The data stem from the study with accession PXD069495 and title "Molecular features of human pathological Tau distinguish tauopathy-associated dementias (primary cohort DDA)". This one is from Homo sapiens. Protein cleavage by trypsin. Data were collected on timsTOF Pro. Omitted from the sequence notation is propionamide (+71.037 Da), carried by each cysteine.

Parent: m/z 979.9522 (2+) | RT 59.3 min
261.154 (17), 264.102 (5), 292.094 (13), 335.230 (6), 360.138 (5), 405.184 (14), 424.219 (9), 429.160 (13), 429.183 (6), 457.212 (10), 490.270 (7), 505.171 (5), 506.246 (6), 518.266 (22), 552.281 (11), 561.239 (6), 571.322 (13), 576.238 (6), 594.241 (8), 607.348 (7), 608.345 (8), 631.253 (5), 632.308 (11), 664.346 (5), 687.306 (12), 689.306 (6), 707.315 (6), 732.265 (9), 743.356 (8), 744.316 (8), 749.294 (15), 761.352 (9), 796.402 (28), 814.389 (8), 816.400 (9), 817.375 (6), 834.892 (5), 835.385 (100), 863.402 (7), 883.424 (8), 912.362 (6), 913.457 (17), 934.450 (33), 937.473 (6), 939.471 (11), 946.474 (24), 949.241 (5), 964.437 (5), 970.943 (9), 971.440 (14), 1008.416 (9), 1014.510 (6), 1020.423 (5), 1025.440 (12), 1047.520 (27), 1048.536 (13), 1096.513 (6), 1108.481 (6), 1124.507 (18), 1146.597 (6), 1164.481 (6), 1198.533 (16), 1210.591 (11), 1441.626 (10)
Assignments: 506.246 is y4, 835.385 is y7 +PMT, 934.450 is y8 +V, 1210.591 is y10 +YI, 749.294 is b6, 912.362 is b7 +Y, 1025.440 is b8 +I, 1124.507 is b9 +V, 817.375 is y7-H2O, 732.265 is b6-NH3, 1008.416 is b8-NH3, 1096.513 is a9, 970.943 is precursor-H2O(2+), 971.440 is precursor-NH3(2+), 360.138 is int TEE, 505.171 is int M(ox)NNE
Sequence: LMM(ox)NNEYIVPMTEETK (confidence 60%); else LM(ox)MNNEYIVPMTEETK (confidence 25%)
The doubt is over which residue is modified.
Source protein: Ryanodine receptor 2 (RYR2, Q92736); Residues: 1719-1734; Measured neutral mass: 1957.890 Da